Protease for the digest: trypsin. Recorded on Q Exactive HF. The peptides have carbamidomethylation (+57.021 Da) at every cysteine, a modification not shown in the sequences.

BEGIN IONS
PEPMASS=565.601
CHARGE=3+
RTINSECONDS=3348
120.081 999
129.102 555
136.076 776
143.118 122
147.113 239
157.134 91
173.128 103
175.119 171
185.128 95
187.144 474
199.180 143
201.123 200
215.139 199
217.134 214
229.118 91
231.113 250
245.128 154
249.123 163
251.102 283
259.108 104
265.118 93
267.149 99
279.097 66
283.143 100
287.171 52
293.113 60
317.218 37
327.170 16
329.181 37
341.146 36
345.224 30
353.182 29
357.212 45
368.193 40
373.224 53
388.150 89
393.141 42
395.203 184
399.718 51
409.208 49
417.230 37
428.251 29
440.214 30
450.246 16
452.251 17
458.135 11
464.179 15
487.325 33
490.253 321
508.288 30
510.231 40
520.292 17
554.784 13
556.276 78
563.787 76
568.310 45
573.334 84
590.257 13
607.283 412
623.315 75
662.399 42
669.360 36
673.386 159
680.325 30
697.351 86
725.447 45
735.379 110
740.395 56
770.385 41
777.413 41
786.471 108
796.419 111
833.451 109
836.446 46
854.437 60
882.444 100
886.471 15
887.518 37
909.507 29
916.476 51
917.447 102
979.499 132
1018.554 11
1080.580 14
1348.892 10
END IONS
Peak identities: 175.119 [y1]; 395.203 [y3]; 510.231 [y4]; 607.283 [y5]; 735.379 [y6]; 368.193 [y6^2]; 882.444 [y7]; 979.499 [y8]; 490.253 [y8^2]; 563.787 [y9^2]; 590.257 [y5-17]; 554.784 [y9-18^2]; 259.108 [b2-18]; 388.150 [b3-18]; 249.123 [a2]; 373.224 [int PFK]; 520.292 [int FPFK]; 120.081 [imm F]; 136.076 [imm Y]
Putative IDs:
- EFEYFPFKPDGYR, 0.99
Mods: none | Theoretical neutral mass: 1693.7777 Da | Intensity explained: 40% | Bond coverage: 8 of 12 | Measured neutral mass: 1693.781 Da | Residues whose order the peaks leave open: E1-Y4, G11-Y12